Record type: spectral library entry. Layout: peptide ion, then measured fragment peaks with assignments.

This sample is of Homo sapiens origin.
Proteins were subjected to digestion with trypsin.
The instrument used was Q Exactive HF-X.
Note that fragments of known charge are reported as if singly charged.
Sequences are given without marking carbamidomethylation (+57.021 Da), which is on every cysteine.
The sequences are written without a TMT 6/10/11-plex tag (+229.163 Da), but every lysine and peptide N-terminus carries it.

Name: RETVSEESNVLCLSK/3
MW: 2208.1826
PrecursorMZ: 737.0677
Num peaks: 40
110.07 3
133.04 4 imm. C(cam)
159.09 4
175.12 6
230.17 30 tag ion
246.13 7 int(LC-28)
248.18 13
274.12 5 int(LC)
343.25 4
376.28 18 y1
463.31 41 y2
576.39 24 y3
586.34 4
849.51 22 y5
903.51 5 a6
931.51 10 b6
1032.55 9 a7
1060.55 19 b7
1119.59 7 a8
1129.57 10 b8-18
1147.58 24 b8
1216.60 3
1233.63 18 a9
1243.61 19 b9-18
1261.62 100 b9
1315.67 5
1332.70 23 a10
1343.67 3 b10-17
1360.69 24 b10
1471.84 36
1542.80 6
1559.81 3
1970.00 3
1987.01 16
2050.17 4
2059.10 3
2128.12 3
2144.14 40
2207.29 8
2209.15 6
Certainty: near certain

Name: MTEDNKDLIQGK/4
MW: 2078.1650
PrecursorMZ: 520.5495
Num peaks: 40
102.05 4 imm. E
110.07 20
120.08 6
175.12 4
230.17 31 tag ion
248.18 34
361.21 8 b1
376.28 15 y1
433.30 28 y2
462.26 5 b2
473.29 4 int(KD)
507.28 5
508.28 11
522.28 3
543.35 9 y3-18
544.33 12 y3-17
561.36 26 y3
587.34 4 int(DNK)
591.30 4 b3
617.34 8
645.34 12
650.33 4
706.33 7 b4
779.38 8
830.51 6
874.45 5
927.57 4
976.58 7
1011.65 4
1039.65 17
1040.72 18
1134.53 9
1177.63 5 b6
1220.67 4
1292.66 100 b7
1377.74 7 a8
1405.74 15 b8
1833.01 7
1923.06 4
2080.18 9
Certainty: near certain

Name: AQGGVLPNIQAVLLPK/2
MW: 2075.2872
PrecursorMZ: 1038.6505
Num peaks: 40
110.07 4
212.10 18 int(PN)
230.17 53 tag ion
248.18 9
273.21 11 a1
297.19 4
301.21 25 b1
325.19 13 int(LPN)
376.28 26 y1
420.28 6
429.27 10 b2
448.28 20
473.33 100 y2
477.32 8
524.28 10 int(PNIQA)
543.31 16 b4
584.35 4
586.41 16 y3
590.41 6
611.34 5
612.34 8
614.38 17 a5
623.35 6 int(PNIQAV)
642.38 44 b5
699.50 9 y4
727.47 5 a6
736.43 6
755.46 74 b6
905.48 11
966.56 16 b8
1051.65 4 a9
1079.64 21 b9
1207.70 8 b10
1278.74 21 b11
1321.84 4 y10
1377.80 8 b12
1465.81 5
1490.89 6 b13
2076.29 7 precursor
2077.14 10
Certainty: near certain